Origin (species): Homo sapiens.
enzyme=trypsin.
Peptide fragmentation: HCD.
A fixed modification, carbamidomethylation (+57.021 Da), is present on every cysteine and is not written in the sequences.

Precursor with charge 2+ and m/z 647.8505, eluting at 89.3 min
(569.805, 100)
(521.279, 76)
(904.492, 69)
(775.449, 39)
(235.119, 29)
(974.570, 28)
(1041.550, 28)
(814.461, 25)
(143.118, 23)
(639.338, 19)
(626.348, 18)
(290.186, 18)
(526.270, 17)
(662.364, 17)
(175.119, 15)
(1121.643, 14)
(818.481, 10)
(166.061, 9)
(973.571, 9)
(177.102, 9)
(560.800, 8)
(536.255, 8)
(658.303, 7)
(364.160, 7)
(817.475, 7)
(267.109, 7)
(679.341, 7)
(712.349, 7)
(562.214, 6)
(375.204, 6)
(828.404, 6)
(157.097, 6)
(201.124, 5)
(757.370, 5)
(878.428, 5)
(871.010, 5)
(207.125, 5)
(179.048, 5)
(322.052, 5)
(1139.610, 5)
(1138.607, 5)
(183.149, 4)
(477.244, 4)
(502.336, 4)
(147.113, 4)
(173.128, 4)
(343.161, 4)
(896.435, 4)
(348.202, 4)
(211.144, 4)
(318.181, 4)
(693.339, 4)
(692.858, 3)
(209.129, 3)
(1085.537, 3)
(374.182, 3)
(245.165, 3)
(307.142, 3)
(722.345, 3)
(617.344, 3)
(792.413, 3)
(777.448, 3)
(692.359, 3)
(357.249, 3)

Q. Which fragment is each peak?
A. 175.119 y1 | 502.336 y4 | 662.364 y5 | 775.449 y6 | 904.492 y7 | 1041.550 y8 | 521.279 y8++ | 1138.607 y9 | 569.805 y9++ | 157.097 b1 | 560.800 b9++ | 639.338 parent-NH3++ | 207.125 internal-PH-CO | 235.119 internal-PH | 267.109 internal-HE | 364.160 internal-PHE | 477.244 internal-PHEL | 1139.610 y9 iso1

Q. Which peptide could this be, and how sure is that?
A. (+43.01)-LPHELCTLIR, probability 0.99

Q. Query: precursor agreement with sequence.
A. From the calculated m/z, 647.8504, an error of +0.1 ppm follows.

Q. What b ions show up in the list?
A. b1 and b9.

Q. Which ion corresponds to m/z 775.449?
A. The peak at m/z 775.449 comes from y6, that is, the last 6 residues (LCTLIR), charge 1+.

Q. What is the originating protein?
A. Mitochondrial-processing peptidase subunit alpha (PMPCA, Q10713), residues 461 to 470.